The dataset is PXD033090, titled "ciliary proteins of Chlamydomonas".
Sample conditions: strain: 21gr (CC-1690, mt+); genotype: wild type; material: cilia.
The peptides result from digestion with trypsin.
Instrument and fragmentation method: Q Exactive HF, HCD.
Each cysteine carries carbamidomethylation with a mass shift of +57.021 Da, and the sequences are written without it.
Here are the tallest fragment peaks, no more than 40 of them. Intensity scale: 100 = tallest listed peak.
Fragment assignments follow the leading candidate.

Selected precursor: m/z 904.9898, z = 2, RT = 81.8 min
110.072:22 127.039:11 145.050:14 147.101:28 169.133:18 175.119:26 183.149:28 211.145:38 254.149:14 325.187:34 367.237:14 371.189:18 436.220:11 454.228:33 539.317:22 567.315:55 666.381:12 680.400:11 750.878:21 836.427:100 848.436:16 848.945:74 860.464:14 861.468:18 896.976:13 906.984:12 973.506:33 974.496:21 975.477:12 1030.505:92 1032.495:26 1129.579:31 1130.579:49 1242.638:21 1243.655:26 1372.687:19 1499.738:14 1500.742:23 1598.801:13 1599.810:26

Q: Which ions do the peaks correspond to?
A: 175.12 [y1 +R]; 836.43 [y8]; 1030.51 [y10 +GH]; 1129.58 [y11 +V]; 1242.64 [y12 +L]; 1499.74 [y15 +GAE]; 1598.80 [y16 +V]; 848.44 [y17++ +P]; 211.15 [b2 +IP]; 367.24 [b4 +VG]; 567.32 [b6 +AE]; 680.40 [b7 +L]; 183.15 [a2]; 539.32 [a6]; 254.15 [int PVG]; 325.19 [int PVGA]; 454.23 [int PVGAE]; 110.07 [immonium H]; 1500.74 [y15 isotope]

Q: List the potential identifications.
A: {"IPVGAELVGHPTTGAAYR": "99%"}

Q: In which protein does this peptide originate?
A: ABC transporter domain-containing protein (CHLRE_14g613950v5, A0A2K3CXF3), residues 896 to 913.

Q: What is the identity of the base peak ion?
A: The ion y8 accounts for m/z 836.427: the last 8 residues (PTTGAAYR), charge 1+.

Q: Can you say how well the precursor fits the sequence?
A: With a calculated m/z of 904.9863, the error comes to +3.8 ppm.